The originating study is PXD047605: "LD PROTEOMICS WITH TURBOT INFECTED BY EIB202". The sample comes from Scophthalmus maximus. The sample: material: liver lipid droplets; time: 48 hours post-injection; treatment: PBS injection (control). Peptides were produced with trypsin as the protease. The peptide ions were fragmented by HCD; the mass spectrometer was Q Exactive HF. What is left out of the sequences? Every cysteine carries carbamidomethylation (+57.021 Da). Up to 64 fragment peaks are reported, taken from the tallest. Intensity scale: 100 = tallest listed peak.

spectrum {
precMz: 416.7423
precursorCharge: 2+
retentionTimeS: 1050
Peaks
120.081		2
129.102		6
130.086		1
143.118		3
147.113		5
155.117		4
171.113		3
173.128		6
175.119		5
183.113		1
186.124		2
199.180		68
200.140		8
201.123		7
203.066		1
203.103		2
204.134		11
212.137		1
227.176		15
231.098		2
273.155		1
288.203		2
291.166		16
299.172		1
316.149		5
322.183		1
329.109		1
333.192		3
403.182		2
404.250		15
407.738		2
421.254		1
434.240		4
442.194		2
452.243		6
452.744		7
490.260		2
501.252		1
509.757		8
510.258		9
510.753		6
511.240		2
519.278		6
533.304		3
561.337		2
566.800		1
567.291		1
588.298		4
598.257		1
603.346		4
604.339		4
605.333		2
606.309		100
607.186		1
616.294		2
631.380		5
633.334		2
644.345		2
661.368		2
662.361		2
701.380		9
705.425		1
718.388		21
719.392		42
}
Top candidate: LLSDLSGK [99%]
PTMs: none; Precursor error: -0.2 ppm; Cleavages seen: 7 of 7; Neutral mass: 831.470 Da; Order not shown by the fragments: none
Matched peaks:
y6: 606.309
a2: 199.180
y7: 719.392
y3: 291.166
y4: 404.250
b2: 227.176
y2: 204.134
y7-H2O: 701.380
int(LS): 201.123
y5: 519.278
y1-H2O: 129.102
int(LS-CO): 173.128
y1: 147.113
int(LSD): 316.149
y6-H2O: 588.298
int(SDLS): 403.182
p-H2O++: 407.738
y2-H2O: 186.124
int(SD): 203.066
int(LS-H2O): 183.113
y1-NH3: 130.086
y3-H2O: 273.155